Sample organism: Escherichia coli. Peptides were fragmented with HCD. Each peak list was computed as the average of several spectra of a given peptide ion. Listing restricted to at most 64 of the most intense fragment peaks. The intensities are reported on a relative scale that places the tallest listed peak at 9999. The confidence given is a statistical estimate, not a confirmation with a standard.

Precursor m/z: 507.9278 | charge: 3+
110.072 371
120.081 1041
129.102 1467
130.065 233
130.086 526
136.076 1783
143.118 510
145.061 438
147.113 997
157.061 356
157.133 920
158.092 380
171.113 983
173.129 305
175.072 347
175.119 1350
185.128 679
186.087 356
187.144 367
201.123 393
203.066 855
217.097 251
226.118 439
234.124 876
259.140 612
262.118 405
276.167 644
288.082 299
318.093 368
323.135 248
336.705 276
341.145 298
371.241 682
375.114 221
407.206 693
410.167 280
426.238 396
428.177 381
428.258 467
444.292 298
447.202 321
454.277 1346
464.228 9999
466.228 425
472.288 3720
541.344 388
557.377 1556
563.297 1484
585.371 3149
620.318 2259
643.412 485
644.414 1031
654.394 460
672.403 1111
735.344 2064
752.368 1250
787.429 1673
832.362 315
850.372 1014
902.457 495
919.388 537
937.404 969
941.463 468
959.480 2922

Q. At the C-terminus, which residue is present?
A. Arginine, i.e. R.

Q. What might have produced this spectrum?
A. RTLTISDN(deam)GVGMTR
Certainty: 0.99
Also possible: none

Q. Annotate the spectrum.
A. 175.119 (y_1) | 276.167 (y_2) | 407.206 (y_3) | 464.228 (y_4) | 563.297 (y_5) | 620.318 (y_6) | 735.344 (y_7) | 850.372 (y_8) | 937.404 (y_9) | 371.241 (b_3) | 472.288 (b_4) | 585.371 (b_5) | 672.403 (b_6) | 336.705 (b_6^2+) | 787.429 (b_7) | 902.457 (b_8) | 959.480 (b_9) | 158.092 (y_1-NH3) | 259.140 (y_2-NH3) | 447.202 (y_4-NH3) | 832.362 (y_8-H2O) | 919.388 (y_9-H2O) | 454.277 (b_4-H2O) | 654.394 (b_6-H2O) | 941.463 (b_9-H2O) | 444.292 (a_4) | 557.377 (a_5) | 644.414 (a_6) | 173.129 (internal-IS-CO) | 175.072 (internal-SD-CO) | 201.123 (internal-IS) | 203.066 (internal-SD) | 288.082 (internal-DN(deam)G) | 318.093 (internal-SDN(deam)) | 375.114 (internal-SDN(deam)G)

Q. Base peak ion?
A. The ion y_4 gives the peak at m/z 464.228; it corresponds to the last 4 residues (GMTR), charge 1+.

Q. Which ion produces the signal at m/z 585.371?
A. You are looking at b_5 at m/z 585.371, which corresponds to the first 5 residues (RTLTI), charge 1+.